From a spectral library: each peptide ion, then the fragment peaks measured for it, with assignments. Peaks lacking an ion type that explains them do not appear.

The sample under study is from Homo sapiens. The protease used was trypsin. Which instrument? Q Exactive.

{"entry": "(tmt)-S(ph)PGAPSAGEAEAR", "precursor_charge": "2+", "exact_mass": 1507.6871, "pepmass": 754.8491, "msms": [[1112.529,100,"y12"],[1015.478,18,"y11"],[958.461,11,"y10"],[887.419,64,"y9"],[705.859,25,"prec-H3PO4++"],[703.334,13,"y7"],[622.278,18,"b4"],[524.301,11,"b4-H3PO4"],[446.234,25,"y4"],[442.193,13,"int(PSAGE)"],[397.168,41,"b1"],[369.172,14,"a1"],[246.155,63,"y2"],[230.170,83,"intact tag"],[226.118,11,"int(PGA)"],[201.087,22,"int(EA)"],[175.119,77,"y1"],[173.092,18,"int(EA-CO)"],[158.092,22,"y1-NH3"],[155.081,12,"int(PG)"],[112.087,17,"imm(R-NH3)"]]}
Conf.: almost certain, 99%